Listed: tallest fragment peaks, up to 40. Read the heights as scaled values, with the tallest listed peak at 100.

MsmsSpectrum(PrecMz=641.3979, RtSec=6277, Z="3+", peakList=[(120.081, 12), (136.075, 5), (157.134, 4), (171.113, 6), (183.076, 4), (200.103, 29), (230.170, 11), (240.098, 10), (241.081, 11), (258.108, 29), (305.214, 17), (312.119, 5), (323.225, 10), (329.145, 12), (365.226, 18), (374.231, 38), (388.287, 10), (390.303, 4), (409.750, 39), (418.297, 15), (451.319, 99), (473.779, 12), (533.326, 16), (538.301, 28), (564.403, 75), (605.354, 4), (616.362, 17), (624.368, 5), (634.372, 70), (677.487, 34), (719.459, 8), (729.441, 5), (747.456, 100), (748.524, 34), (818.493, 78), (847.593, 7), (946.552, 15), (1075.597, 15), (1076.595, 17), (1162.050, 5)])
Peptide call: (+304.21)-LDTLAQEVALLK(+304.21)
Posterior probability: 99%
Lower-ranked matches: none close
PTMs: a TMTpro tag on the N-terminus and a TMTpro tag on K12
Calculated mass: 1921.1745 Da
Precursor mass error: -1.4 ppm
Cleavages seen: 11 of 11
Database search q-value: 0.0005
Source protein: Tetranectin (CLEC3B, P05452)
Residues: 51-62
Neutral mass: 1921.172 Da
Residues the ladder does not order: none
Peak annotations:
451.32  y1+
564.40  y2+
677.49  y3+
748.52  y4+
847.59  y5+
418.30  b1+
533.33  b2+
634.37  b3+
747.46  b4+
818.49  b5+
946.55  b6+
1075.60  b7+
616.36  b3-H2O+
729.44  b4-H2O+
390.30  a1+
719.46  a4+
171.11  internal VA
200.10  internal AQ
240.10  internal QE-H2O
258.11  internal QE
329.15  internal AQE
305.21  tag ion
1076.60  b7+ iso1

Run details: Derived from Homo sapiens. Proteins were subjected to digestion with trypsin. The instrument was Orbitrap Exploris 480, and the fragmentation method was HCD.